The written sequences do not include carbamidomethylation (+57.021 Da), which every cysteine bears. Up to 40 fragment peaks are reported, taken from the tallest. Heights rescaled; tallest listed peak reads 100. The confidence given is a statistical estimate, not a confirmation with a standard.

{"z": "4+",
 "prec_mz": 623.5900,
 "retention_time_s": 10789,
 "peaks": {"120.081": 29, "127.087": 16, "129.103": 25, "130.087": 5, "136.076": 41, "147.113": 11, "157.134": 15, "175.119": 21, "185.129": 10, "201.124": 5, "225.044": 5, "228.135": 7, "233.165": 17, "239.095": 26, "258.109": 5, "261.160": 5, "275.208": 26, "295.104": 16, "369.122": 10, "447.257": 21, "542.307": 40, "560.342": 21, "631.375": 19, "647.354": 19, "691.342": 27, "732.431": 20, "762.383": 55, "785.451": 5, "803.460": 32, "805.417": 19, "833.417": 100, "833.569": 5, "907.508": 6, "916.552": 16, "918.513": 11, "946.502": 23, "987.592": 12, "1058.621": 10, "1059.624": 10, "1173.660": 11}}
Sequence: LREYEAALNSK(+43.01)DAALATALGDKK 0.90
Molecular formula: C107H179N31O37; Theoretical neutral mass: 2490.3078 Da; Precursor error: +9.3 ppm; Explained intensity: 71%; Protein's organism: Homo sapiens; Order taken from the database: L1-E5, N9-K11, G20-D21
Fragment annotation: 147.113: y1 +K | 275.208: y2 +K | 447.257: y4 +GD | 560.342: y5 +L | 631.375: y6 +A | 732.431: y7 +T | 803.460: y8 +A | 916.552: y9 +L | 987.592: y10 +A | 1058.621: y11 +A | 1173.660: y12 +D | 691.342: b5 | 762.383: b6 +A | 833.417: b7 +A | 946.502: b8 +L | 129.103: y1-H2O | 130.087: y1-NH3 | 785.451: y8-H2O | 127.087: b2-NH3++ | 918.513: a8 | 157.134: int AL-CO | 185.129: int AL | 228.135: int LN | 258.109: int DAA | 136.076: Y immonium | 1059.624: y11 iso1

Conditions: Organism of origin: Homo sapiens. Sample conditions: strain: HEK293T; material: cells; method: Q Exactive, data-dependent MS/MS. Proteins were proteolysed with trypsin. The experiment used HCD for fragmentation.